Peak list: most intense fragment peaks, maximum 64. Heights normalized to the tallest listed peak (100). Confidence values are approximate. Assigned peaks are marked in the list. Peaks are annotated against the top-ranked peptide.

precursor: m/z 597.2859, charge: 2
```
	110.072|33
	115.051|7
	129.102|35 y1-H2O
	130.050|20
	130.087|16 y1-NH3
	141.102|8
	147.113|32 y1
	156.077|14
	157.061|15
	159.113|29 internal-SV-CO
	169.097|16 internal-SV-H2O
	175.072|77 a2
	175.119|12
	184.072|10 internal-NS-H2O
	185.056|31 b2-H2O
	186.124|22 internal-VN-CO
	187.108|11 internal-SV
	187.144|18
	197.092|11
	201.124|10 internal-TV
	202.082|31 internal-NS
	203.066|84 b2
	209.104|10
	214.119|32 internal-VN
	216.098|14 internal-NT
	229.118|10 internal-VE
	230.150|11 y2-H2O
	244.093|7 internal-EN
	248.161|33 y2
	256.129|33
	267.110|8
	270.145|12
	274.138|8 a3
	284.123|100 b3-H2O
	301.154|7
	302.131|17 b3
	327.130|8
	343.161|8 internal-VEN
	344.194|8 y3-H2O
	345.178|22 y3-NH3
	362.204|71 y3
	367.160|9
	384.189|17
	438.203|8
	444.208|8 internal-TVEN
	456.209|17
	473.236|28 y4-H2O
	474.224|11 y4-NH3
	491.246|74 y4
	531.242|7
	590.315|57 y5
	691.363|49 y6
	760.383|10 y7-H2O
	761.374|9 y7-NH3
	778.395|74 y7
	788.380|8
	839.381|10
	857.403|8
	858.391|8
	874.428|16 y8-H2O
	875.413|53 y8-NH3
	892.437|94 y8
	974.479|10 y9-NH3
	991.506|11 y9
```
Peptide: DSVNSTVENTK - very high
Modified residues: none
Formula: C47H80N14O22
Precursor error: +0.1 ppm
Explained intensity: 80%
Bonds covered: 9 of 10
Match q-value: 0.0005
Taxon: Spodoptera frugiperda
Measured neutral mass: 1192.557 Da

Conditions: Species listed for the study: Spodoptera frugiperda and Trichoplusia ni. For digestion, trypsin was used. Where isotope peaks gave a fragment's charge, it was converted to its singly charged m/z.